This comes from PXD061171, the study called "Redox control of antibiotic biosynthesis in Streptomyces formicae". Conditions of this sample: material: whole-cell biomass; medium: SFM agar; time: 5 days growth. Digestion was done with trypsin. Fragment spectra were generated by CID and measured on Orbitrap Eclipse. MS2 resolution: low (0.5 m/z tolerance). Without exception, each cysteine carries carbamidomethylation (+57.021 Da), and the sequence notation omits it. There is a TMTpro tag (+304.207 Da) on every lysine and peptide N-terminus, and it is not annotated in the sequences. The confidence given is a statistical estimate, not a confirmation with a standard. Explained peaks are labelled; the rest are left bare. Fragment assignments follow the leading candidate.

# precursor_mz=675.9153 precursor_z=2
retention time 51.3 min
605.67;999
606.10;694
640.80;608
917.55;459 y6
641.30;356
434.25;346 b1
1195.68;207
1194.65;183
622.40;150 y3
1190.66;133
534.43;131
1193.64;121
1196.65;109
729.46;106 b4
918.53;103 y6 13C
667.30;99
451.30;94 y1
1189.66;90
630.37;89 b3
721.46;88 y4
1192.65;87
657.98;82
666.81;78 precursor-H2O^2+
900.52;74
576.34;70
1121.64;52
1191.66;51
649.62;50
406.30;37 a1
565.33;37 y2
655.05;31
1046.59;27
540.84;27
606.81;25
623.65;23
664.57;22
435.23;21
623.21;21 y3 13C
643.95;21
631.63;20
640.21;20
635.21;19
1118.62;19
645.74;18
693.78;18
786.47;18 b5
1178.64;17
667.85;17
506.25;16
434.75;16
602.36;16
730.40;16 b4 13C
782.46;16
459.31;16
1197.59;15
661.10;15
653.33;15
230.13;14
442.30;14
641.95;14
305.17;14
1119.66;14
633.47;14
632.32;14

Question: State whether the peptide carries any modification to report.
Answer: No, none.

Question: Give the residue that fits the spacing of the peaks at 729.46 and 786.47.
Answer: Delta = 57.01; match: glycine (G) (residue mass 57.02).

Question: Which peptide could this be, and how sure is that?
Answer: EPVVGNK, probability 0.98

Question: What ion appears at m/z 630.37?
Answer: Ion b3 is the peak at m/z 630.37: the first 3 residues (EPV), charge 1+.

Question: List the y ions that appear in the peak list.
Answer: y1, y2, y3, y4 and y6.

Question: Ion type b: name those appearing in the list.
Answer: b1, b3, b4 and b5.

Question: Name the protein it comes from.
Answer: Beta-galactosidase (KY5_7374, A0A291QLF4), residues 259 to 265.